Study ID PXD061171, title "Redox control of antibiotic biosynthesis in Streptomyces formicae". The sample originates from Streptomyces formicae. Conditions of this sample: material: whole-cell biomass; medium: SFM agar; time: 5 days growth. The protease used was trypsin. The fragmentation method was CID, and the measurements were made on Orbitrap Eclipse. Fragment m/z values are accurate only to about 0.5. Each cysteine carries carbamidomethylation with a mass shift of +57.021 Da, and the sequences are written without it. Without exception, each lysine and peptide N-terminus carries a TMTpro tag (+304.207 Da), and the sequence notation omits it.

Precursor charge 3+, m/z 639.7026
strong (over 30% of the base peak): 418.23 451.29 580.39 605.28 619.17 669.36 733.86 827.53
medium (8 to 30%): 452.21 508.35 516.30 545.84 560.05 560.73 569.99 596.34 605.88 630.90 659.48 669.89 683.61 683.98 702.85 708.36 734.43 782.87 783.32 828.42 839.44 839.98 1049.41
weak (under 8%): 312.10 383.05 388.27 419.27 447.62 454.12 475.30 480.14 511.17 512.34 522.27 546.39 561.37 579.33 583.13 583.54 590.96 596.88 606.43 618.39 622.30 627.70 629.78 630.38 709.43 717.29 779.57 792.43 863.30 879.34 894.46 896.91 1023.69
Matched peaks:
- y1, 451.29
- b10^2+, 605.28
- b13^2+, 733.86
- b6, 827.53
- b12^2+, 669.36
- b1, 418.23
- y2, 580.39
- y8^2+, 545.84
- b9^2+, 569.99
- b4, 659.48
- b9-18^2+, 560.73
- b10-18^2+, 596.34
- y4, 708.36
- b6 isotope, 828.42
- y1 isotope, 452.21
- b8, 1023.69
- b2, 475.30
- y10^2+, 629.78
- b8^2+, 512.34
- b1 isotope, 419.27
- y4 isotope, 709.43
- y5, 779.57
- y6, 894.46
Likeliest peptide: LGPSPAPVDAAGEK
Reliability: 0.99
Next best: nothing close
Calculated monoisotopic mass: 1916.0864 Da
Precursor error: -0.2 ppm
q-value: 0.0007
Source protein: Phosphoenolpyruvate carboxylase (ppc, A0A291Q9V6)
Measured neutral mass: 1916.086 Da
Cleavage: one end was not made by the enzyme
Order taken from the database: P3-S4, P5-A6, P7-V8, A11-G12